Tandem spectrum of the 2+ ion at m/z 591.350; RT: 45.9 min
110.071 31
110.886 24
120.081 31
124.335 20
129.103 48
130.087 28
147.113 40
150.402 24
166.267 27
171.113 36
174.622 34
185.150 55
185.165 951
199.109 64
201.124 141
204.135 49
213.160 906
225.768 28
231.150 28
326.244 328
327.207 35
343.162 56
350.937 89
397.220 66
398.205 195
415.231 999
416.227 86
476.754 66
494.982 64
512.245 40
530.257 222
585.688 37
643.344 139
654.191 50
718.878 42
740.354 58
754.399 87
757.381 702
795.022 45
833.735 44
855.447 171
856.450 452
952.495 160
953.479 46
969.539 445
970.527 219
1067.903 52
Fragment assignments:
y1 +K	147.113
y2 +G	204.135
y4 +PN	415.231
y5 +D	530.257
y6 +I	643.344
y7 +N	757.381
y8 +V	856.450
y9 +L	969.539
b2 +LV	213.160
b3 +L	326.244
y1-H2O	129.103
y1-NH3	130.087
y4-H2O	397.220
y4-NH3	398.205
y5-H2O	512.245
y7-NH3	740.354
y9-NH3 2+	476.754
a2	185.165
NID internal	343.162
Call: LVLVNIDPNGK
How sure: almost certain
PTMs: none
Molecular formula: C53H92N14O16
Monoisotopic mass: 1180.6816 Da
Backbone bonds with an ion: 8 of 10
Taxon: Homo sapiens
Order not shown by the fragments: L1-V2, P8-N9

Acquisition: The sample comes from Homo sapiens. Fragmentation was carried out by HCD.